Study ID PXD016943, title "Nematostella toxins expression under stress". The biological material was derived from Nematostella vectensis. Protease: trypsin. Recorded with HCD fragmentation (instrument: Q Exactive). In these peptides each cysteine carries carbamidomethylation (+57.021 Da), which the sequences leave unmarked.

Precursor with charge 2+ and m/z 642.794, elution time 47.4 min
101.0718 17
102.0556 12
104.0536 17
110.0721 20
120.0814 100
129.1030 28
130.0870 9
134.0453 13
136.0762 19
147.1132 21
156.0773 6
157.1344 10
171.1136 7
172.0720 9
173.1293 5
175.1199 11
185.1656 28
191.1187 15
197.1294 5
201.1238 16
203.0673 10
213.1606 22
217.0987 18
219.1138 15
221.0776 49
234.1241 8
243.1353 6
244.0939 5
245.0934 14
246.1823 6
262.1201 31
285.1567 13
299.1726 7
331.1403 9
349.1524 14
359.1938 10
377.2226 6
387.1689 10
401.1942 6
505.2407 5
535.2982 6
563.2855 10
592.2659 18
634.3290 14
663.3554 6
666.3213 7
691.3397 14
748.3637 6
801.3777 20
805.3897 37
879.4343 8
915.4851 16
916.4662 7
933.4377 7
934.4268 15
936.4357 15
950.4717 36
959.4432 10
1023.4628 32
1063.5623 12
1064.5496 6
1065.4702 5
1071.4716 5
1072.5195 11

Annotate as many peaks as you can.
147.1132,y1+
246.1823,y2+
377.2226,y3+
563.2855,y5+
634.3290,y6+
748.3637,y7+
805.3897,y8+
936.4357,y9+
1023.4628,y10+
262.1201,b2+
349.1524,b3+
129.1030,y1-H2O+
130.0870,y1-NH3+
245.0934,b2-NH3+
331.1403,b3-H2O+
234.1241,a2+
102.0556,imm. E
104.0536,imm. M
120.0814,imm. F

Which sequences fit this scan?
FNSMGNAGEMVK
Est. probability: 0.99
Other contenders: n/a

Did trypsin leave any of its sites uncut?
Missed sites: 0.

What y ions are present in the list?
y1, y2, y3, y5, y6, y7, y8, y9 and y10.